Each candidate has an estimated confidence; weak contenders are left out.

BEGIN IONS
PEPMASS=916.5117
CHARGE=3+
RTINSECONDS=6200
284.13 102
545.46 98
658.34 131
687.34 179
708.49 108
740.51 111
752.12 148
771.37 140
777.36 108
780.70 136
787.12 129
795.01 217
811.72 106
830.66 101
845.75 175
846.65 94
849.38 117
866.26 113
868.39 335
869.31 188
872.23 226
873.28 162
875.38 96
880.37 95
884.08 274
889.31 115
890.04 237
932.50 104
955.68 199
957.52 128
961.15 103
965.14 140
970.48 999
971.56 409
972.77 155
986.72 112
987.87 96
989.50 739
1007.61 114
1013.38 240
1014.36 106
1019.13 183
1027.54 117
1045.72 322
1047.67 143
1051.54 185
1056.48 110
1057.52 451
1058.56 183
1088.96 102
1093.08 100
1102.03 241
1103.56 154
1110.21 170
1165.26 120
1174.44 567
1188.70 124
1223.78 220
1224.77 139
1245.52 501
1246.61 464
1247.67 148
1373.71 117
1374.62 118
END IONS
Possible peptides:
1. DSVVEQILKFSKKGMSPSQIGVTLR (prob. 0.99)
Mods: none; Molecular formula: C121H207N33O37S; Theoretical neutral mass: 2746.5051 Da; Matched intensity: 53%; Bonds covered: 13 of 24; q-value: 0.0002; Precursor neutral mass: 2746.513 Da; Order not fixed by the main ion series: D1-S2, E5-I7, S11-K12, G14-M15, P17-Q19, G21-R25
Labelled peaks: 658.34 -> y6; 687.34 -> y13++; 752.12 -> b13++; 771.37 -> b7 or b14-H2O++; 795.01 -> y15++; 845.75 -> b15++; 849.38 -> y23+++; 868.39 -> y16++; 880.37 -> b16-H2O++; 889.31 -> b16++; 932.50 -> y17++; 970.48 -> y9; 971.56 -> y9 isotope; 989.50 -> y18++; 1045.72 -> y19++ or b19++; 1057.52 -> y10; 1058.56 -> y10 isotope; 1093.08 -> b20-H2O++; 1102.03 -> b20++; 1174.44 -> y21++; 1223.78 -> y22++; 1245.52 -> y12; 1373.71 -> y13; 1374.62 -> b12

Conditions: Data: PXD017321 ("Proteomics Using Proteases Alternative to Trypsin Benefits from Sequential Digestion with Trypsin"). Taxon: Schizosaccharomyces pombe OY26. Experimental condition: strain: oy26; material: whole cell lysate; extract: in-gel digest with AspN. The proteins were cleaved with Asp-N. Run on LTQ Orbitrap Elite, fragmented with CID. Low-resolution MS/MS; allow 0.5 m/z on fragment masses.